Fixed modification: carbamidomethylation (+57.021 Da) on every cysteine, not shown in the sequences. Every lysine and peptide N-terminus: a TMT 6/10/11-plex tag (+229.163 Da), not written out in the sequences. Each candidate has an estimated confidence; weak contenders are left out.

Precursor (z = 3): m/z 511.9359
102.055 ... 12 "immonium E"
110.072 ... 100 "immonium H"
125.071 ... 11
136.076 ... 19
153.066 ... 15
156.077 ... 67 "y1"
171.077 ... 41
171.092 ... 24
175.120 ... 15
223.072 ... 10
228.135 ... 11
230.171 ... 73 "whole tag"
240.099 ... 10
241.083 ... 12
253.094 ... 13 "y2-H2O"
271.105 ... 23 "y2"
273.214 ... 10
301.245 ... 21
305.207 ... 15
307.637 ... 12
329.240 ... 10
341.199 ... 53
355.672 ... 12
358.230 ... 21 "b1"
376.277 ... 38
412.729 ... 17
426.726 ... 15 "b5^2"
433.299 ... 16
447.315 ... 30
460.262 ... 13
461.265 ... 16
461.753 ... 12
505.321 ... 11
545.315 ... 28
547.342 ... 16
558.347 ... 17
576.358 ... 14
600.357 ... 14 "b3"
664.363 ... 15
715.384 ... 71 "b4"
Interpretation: QIEDHINLADH
Chance of being right: 99%
PTMs: only the fixed ones | Elemental formula: C63[13C]4H105N18[15N]O22 | Calculated monoisotopic mass: 1532.7786 Da | Explained intensity: 43% | Backbone bonds with an ion: 6 of 10 | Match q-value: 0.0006 | From protein: Methyl-accepting chemotaxis sensory transducer (Dhaf_4362, B8FVG5) | Position in protein: 203-213 | Protein's organism: Desulfitobacterium hafniense | Observed mass: 1532.786 Da | Termini: one end was not made by the enzyme | Order not fixed by the main ion series: I2-E3, I6-A9

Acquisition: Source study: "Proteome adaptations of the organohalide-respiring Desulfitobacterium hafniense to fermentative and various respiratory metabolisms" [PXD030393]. The sample was taken from Desulfitobacterium hafniense DCB-2. Sample conditions: strain: DCB-2; material: cells; extract: OFF-Gel peptide fraction; fraction: 02. Peptides were generated by digestion with trypsin. The fragmentation method was HCD, and the measurements were made on Orbitrap Fusion Lumos.